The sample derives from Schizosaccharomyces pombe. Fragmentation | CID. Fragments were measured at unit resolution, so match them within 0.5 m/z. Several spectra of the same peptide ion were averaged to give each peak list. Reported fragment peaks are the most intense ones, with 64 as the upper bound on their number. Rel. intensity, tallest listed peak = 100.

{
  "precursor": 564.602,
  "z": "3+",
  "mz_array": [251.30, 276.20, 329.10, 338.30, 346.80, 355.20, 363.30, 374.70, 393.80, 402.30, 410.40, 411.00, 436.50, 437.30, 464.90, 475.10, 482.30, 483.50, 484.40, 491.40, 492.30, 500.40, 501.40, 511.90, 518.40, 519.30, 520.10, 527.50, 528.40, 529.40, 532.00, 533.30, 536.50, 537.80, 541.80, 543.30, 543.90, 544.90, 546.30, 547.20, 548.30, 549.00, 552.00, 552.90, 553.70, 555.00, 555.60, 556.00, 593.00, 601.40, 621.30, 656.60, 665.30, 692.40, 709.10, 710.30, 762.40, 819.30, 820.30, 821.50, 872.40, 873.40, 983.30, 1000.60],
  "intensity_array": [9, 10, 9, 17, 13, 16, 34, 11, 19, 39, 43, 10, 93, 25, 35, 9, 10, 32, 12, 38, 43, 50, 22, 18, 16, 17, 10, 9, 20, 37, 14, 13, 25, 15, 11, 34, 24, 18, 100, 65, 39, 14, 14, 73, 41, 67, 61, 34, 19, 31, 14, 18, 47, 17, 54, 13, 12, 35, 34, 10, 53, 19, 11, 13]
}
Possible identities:
#1 LHQQNAQYM[Oxidation]AQSTR [99%]
Calculated monoisotopic mass: 1690.7846 Da | Share of listed intensity explained: 25% | Bond coverage: 8 of 13
Annotated peaks:
276.20 → y2
363.30 → y3
491.40 → y4
355.20 → y6^2+
872.40 → y7
1000.60 → y8
536.50 → y9^2+
251.30 → b2
621.30 → b5
692.40 → b6
346.80 → b6^2+
411.00 → b7^2+
492.30 → b8^2+
601.40 → b10^2+
665.30 → b11^2+
709.10 → b12^2+ or y6
873.40 → y7 isotope